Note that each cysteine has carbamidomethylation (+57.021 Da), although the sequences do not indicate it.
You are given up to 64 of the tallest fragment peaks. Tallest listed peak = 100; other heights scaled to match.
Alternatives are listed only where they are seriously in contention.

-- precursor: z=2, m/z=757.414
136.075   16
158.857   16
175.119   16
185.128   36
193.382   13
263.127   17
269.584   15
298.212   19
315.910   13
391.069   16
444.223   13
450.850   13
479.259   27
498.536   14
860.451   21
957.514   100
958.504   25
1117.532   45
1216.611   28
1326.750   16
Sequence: IAIVCPPTIYGPGR
Confidence: 90%
Molecular formula: C69H112N18O18S
Theoretical neutral mass: 1512.8123 Da
From protein: NAD(P)-binding domain-containing protein (ASPBRDRAFT_46826, A0A1L9UAC9)
Location: 170-183
Species: Aspergillus brasiliensis
Neutral mass: 1512.813 Da
Residues the ladder does not order: I1-A2, V4-C5, P6-G13
Identified fragments: 957.514 y9, 185.128 b2, 1216.611 y11, 479.259 y9^2+, 298.212 b3, 136.075 Y immonium, 175.119 y1, 444.223 AIVC internal

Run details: The biological source of the sample is Aspergillus brasiliensis CBS 101740. Proteins briefly migrated in SDS-PAGE, excised as a single band, cysteines alkylated, trypsin digested; label-free LC-MS/MS on a Q Exactive HF. Sample details: strain: CBS 101740; material: conidia; treatment: untreated control; dose: 0 J/cm2. enzyme=trypsin. The spectra were recorded on Q Exactive HF.